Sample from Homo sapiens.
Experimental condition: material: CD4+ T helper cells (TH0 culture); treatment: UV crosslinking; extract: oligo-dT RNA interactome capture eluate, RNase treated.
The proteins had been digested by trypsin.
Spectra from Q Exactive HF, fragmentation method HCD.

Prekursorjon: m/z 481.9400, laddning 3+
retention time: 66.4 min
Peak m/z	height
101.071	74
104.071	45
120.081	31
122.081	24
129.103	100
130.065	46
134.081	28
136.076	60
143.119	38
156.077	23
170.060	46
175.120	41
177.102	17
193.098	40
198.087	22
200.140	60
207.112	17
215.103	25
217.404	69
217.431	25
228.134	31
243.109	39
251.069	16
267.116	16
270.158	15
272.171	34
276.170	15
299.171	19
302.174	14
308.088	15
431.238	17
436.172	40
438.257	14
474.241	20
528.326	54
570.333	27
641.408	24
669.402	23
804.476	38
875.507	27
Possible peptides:
  [+57.0215]-ANVNLAYLGAKPR (confidence 70%)
Observed mass: 1442.798 Da
Assigned peaks: a1 (101.071), imm. Y (136.076), y5 (528.326), y1 (175.120), b2 (243.109), y7 (804.476), y2 (272.171), y8 (875.507), y6 (641.408), int NLA (299.171), y8²⁺ (438.257)